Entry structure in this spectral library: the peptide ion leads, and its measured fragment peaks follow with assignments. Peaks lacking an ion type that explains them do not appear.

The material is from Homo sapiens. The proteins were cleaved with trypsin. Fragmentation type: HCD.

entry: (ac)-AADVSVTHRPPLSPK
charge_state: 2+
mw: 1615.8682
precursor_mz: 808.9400
mz_array: [129.102,130.086,147.113,185.092,187.071,187.108,244.166,300.118,331.195,371.193,399.186,468.208,486.216,638.386,659.386,678.361,687.355,794.492,799.937,931.552,979.505,1032.601,1131.664,1218.706]
intensity_array: [24.0,13.5,47.5,14.2,12.3,10.3,27.5,88.2,23.3,19.7,25.9,51.3,16.5,100.0,46.1,20.5,17.7,57.9,22.7,50.1,67.7,78.8,48.2,79.0]
annotation: ["y(1)-H2O","y(1)-NH3","y(1)","b(2)","int(AD)","int(VS)","y(2)","b(3)","y(3)","a(4)","b(4)","b(5)-H2O","b(5)","y(6)","y(12)(2+)","b(13)-H2O(2+)","b(13)(2+)","y(7)","p-H2O(2+)","y(8)","b(9)","y(9)","y(10)","y(11)"]
Probability: 99%

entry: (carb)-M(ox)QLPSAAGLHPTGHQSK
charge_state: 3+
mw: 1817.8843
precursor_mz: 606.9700
mz_array: [129.102,130.086,147.112,157.097,185.091,191.048,195.088,234.143,235.118,256.128,302.079,319.105,327.165,345.176,362.203,384.187,432.189,446.226,463.238,497.269,521.240,556.276,645.830,685.350,685.849,694.354,736.380,754.381,873.432,891.433,1061.532]
intensity_array: [42.2,12.1,23.3,4.1,4.4,45.0,6.9,11.3,7.6,4.0,58.8,39.6,9.8,4.3,8.0,4.0,7.9,6.3,4.2,11.4,9.6,8.2,14.6,7.3,11.6,100.0,9.4,72.4,4.6,17.5,13.8]
annotation: ["y(1)-H2O","y(1)-NH3","y(1)","int(PS-CO)","int(PS)","b(1)","int(GH)","y(2)","int(HP)","int(PSA)","b(2)-NH3","b(2)","int(PSAA)","y(3)-NH3","y(3)","int(PSAAG)","b(3)","y(8)(2+)","y(14)(3+)","int(PSAAGL)","int(PTGHQ)","y(5)","y(13)(2+)","y(14)-H2O(2+)","y(14)-NH3(2+)","y(14)(2+)","y(7)-H2O","y(7)","y(8)-H2O","y(8)","y(10)"]
Probability: 90%

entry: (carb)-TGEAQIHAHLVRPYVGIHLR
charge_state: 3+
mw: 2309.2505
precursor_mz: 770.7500
mz_array: [136.075,145.061,159.076,175.119,187.071,200.102,209.103,251.149,258.108,331.124,402.160,643.307,660.719,661.050,661.905,722.735,723.071,730.433,764.743,765.083,765.955,825.964,834.480,891.024,954.552,955.051,990.572,991.071,1083.604]
intensity_array: [26.4,4.8,4.8,35.1,4.8,4.3,4.4,4.6,5.5,16.0,17.2,4.2,13.4,28.2,5.5,16.0,26.5,25.9,4.5,27.8,35.4,11.3,100.0,50.2,18.2,33.3,22.1,34.0,11.3]
annotation: ["imm. Y","b(1)","int(GE-CO)","y(1)","int(GE)","int(AQ)","int(HA)","int(IH)","int(GEA)","b(3)","b(4)","b(6)","y(17)(3+)","y(17)(3+) iso1","y(11)(2+)","y(19)(3+)","y(19)(3+) iso1","y(12)(2+)","p-H2O(3+)","p-NH3(3+)","y(13)(2+)","y(14)-NH3(2+)","y(14)(2+)","y(15)(2+)","y(8)","y(16)(2+)","y(17)(2+)","y(17)(2+) iso1","y(19)(2+)"]
Probability: 90%

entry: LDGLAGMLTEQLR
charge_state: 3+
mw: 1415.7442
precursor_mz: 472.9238
mz_array: [143.118,158.093,171.113,175.120,201.124,203.103,229.119,231.099,242.151,271.178,286.141,288.204,299.172,323.681,357.178,398.253,399.235,416.263,436.735,465.250,500.769,501.269,509.276,527.294,545.308,628.345,630.330,640.315,646.354,658.319,741.430,759.438,873.461,929.495,947.503,1000.531,1018.537]
intensity_array: [8.3,2.3,7.1,13.9,9.6,6.4,9.6,5.6,4.2,5.3,15.5,8.8,2.0,2.1,6.4,1.6,6.2,25.6,2.2,3.8,3.7,3.9,4.0,12.6,45.1,4.3,7.0,5.0,100.0,9.1,13.6,27.2,1.7,9.6,6.5,8.5,4.1]
annotation: ["int(GL-CO)","y(1)-NH3","int(GL)","y(1)","a(2)","int(TE-CO)","b(2)","int(TE)","int(QL)","y(2)-NH3","b(3)","y(2)","int(GLAG)","y(5)(2+)","int(DGLA)","y(3)-H2O","y(3)-NH3","y(3)","y(7)-H2O(2+)","y(8)-H2O(2+)","y(9)-H2O(2+)","y(9)-H2O(2+) iso1","b(6)-H2O","y(4)-H2O","y(4)","y(5)-H2O","a(7)","b(7)-H2O","y(5)","b(7)","y(6)-H2O","y(6)","y(7)-NH3","y(8)-H2O","y(8)","y(9)-H2O","y(9)"]
Probability: 99%